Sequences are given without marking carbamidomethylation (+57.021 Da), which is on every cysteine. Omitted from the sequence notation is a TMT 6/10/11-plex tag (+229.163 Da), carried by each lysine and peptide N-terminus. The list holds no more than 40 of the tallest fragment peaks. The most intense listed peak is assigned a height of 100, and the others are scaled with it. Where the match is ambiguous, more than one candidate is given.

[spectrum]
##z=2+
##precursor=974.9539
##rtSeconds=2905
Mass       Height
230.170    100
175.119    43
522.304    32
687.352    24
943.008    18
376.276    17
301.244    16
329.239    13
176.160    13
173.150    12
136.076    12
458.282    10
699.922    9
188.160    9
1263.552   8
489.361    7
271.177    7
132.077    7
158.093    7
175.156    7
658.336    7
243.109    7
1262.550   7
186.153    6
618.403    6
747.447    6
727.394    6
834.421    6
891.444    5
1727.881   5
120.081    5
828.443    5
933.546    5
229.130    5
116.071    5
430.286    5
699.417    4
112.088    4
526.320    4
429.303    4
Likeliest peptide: VENDFGSSSCDAYLR
ID confidence: confident
Modifications: only the fixed ones | Chemical formula: C79[13C]4H126N21[15N]O30S | Matched intensity: 64% | Bond coverage: 7 of 14 | Protein: Titin (Ttn, A2ASS6) | Protein positions: 6103-6117 | Organism: Mus musculus | Observed mass: 1947.893 Da | Residues the ladder does not order: N3-D4, S7-D11, A12-L14
Fragment annotation: 112.088 (R-NH3 immonium), 120.081 (F immonium), 136.076 (Y immonium), 158.093 (y1-NH3), 175.119 (y1), 230.170 (intact tag), 271.177 (y2-NH3), 301.244 (a1), 329.239 (b1), 430.286 (a2), 458.282 (b2), 522.304 (y4), 687.352 (b4), 834.421 (b5), 891.444 (b6), 1262.550 (y11), 1263.552 (y11 13C)

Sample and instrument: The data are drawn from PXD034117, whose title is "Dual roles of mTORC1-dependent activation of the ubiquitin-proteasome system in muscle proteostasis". The biological material was derived from Mus musculus. Recorded for this sample: material: skeletal muscle. The digest was prepared with trypsin. Measurements were performed with Q Exactive HF as the instrument.